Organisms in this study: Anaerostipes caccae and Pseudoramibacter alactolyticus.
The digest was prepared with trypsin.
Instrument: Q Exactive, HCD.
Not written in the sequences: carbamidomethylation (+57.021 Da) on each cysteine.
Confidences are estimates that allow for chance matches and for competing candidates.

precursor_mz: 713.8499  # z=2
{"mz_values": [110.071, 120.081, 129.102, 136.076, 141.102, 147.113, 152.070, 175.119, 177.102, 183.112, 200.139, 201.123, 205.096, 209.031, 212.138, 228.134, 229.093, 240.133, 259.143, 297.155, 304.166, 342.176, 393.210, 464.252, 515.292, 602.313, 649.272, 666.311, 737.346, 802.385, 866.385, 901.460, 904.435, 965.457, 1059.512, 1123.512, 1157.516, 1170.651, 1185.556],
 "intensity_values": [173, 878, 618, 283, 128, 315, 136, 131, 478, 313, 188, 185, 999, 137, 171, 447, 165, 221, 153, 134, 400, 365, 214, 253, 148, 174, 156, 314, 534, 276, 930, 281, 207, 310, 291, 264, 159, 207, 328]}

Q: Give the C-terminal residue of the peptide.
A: The residue is lysine (K).

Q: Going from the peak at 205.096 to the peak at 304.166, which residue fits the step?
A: The gap is 99.070, which matches valine (V), residue mass 99.068.

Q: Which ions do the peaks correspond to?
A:
147.113,y1
393.210,y3
464.252,y4
666.311,y6
737.346,y7
866.385,y8
965.457,y9
1123.512,y11
205.096,b2
304.166,b3
129.102,y1-H2O
602.313,y6-CH4SO
802.385,y8-CH4SO
901.460,y9-CH4SO
177.102,a2
183.112,internal-TV-H2O
201.123,internal-TV
120.081,immonium F

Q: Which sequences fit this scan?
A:
1) GFVGTVEASDAM[+15.9949]VK (confidence 99%)